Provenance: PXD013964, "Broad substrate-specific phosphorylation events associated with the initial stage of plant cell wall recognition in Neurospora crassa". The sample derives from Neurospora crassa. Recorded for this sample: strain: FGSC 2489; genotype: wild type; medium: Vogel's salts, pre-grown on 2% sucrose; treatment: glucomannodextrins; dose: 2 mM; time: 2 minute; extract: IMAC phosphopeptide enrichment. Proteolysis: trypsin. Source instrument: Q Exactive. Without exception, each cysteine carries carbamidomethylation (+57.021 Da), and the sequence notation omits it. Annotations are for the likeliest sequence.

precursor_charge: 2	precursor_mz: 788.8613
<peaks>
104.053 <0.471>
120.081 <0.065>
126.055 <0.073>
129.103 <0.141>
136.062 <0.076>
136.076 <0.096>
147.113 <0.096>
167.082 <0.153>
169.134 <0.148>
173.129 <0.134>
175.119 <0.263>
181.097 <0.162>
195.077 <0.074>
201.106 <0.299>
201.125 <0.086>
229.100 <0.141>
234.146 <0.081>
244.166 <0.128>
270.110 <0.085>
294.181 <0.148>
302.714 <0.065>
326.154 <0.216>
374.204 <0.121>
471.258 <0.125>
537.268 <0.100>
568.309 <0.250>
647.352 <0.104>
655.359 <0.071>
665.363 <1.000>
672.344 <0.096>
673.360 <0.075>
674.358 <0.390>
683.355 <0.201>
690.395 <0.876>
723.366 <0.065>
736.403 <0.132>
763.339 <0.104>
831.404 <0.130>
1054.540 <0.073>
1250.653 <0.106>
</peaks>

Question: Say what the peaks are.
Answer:
imm(M) 104.053
imm(F) 120.081
y1-H2O 129.103
y1 147.113
a2 201.106
b2 229.100
y2 234.146
int(PPV) 294.181
b3 326.154
y4-H3PO4 374.204
y5-H3PO4 471.258
y6-H3PO4 568.309
y7-H3PO4 665.363
y14-H3PO4++ 674.358
y8-H3PO4 736.403
y7 763.339
y11-H3PO4 1054.540
y13-H3PO4 1250.653

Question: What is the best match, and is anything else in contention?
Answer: MPPVGNFAPPPS(ph)ASK (confidence 0.90); MPPVGNFAPPPSAS(ph)K (confidence 0.05)
The site of the modification is ambiguous.

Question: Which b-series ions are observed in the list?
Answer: b2 and b3.